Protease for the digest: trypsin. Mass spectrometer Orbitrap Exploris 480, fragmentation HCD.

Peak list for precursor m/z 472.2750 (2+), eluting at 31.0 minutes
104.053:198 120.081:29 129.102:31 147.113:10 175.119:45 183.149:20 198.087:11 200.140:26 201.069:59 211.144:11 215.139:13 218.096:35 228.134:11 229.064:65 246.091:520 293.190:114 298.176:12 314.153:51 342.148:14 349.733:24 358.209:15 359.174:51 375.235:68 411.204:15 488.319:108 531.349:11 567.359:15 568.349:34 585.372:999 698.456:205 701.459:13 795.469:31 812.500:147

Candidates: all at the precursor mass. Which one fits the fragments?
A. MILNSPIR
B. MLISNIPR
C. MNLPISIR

C, namely MNLPISIR. b and y ions matched: 3 for A, 3 for B and 10 for C.

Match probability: 99%
Fragment annotation:
175.12 → y1
375.24 → y3
488.32 → y4
585.37 → y5
293.19 → y5 2+
698.46 → y6
349.73 → y6 2+
812.50 → y7
246.09 → b2
359.17 → b3
358.21 → y3-NH3
567.36 → y5-H2O
568.35 → y5-NH3
795.47 → y7-NH3
229.06 → b2-NH3
342.15 → b3-NH3
218.10 → a2
183.15 → int. LP-CO
200.14 → int. NL-CO
211.14 → int. LP
228.13 → int. NL
298.18 → int. PIS
104.05 → imm. M